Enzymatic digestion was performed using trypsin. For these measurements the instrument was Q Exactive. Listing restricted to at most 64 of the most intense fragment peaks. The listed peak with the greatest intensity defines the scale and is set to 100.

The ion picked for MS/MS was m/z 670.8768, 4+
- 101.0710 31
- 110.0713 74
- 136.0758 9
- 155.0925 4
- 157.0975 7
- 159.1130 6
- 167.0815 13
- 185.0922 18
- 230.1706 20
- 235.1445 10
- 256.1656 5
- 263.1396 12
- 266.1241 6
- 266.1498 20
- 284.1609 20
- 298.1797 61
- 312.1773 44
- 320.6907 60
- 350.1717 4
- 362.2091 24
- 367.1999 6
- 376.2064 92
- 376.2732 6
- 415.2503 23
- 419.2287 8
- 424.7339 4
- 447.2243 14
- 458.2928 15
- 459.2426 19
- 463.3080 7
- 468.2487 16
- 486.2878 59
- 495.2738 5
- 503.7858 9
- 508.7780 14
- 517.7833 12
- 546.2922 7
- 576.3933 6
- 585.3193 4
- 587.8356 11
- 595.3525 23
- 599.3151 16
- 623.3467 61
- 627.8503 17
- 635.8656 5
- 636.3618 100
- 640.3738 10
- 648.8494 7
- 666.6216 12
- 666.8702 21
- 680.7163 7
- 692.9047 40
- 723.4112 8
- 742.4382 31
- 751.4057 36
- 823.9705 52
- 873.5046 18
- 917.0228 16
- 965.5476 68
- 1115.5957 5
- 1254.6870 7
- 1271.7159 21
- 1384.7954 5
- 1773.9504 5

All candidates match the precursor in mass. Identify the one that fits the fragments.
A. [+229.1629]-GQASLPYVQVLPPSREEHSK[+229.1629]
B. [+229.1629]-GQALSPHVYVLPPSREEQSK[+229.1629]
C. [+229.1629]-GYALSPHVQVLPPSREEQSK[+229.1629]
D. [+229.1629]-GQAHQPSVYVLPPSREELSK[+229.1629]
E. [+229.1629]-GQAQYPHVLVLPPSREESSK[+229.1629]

Answer: D
In terms of matched b and y ions, the counts are 4 for A, 4 for B, 2 for C, 24 for D and 5 for E.

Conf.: very strong, 99%
Annotation: immonium Q (101.07) | immonium H (110.07) | immonium Y (136.08) | PS-CO internal (157.10) | PS-H2O internal (167.08) | PS internal (185.09) | tag ion (230.17) | VY-CO internal (235.14) | VY internal (263.14) | HQ internal (266.12) | PSV-H2O internal (266.15) | PSV internal (284.16) | b_4++ (312.18) | SVY internal (350.17) | VYV internal (362.21) | b_5-H2O++ (367.20) | b_5++ (376.21) | y_1 (376.27) | b_2 (415.25) | b_6++ (424.73) | PSVY internal (447.22) | a_3 (458.29) | b_7-H2O++ (459.24) | y_2 (463.31) | b_7++ (468.25) | b_3 (486.29) | b_8-H2O++ (508.78) | b_8++ (517.78) | PSVYV internal (546.29) | y_3 (576.39) | y_8++ (587.84) | a_4 (595.35) | b_9++ (599.32) | b_4 (623.35) | y_9-NH3++ (627.85) | y_9++ (636.36) | b_10++ (648.85) | precursor-NH3++++ (666.62) | precursor-NH3++++ iso1 (666.87) | y_10++ (692.90) | a_5 (723.41) | y_11++ (742.44) | b_5 (751.41) | y_12++ (823.97) | y_13++ (873.50) | y_14++ (917.02) | y_15++ (965.55) | y_9-NH3 (1254.69) | y_9 (1271.72) | y_10 (1384.80)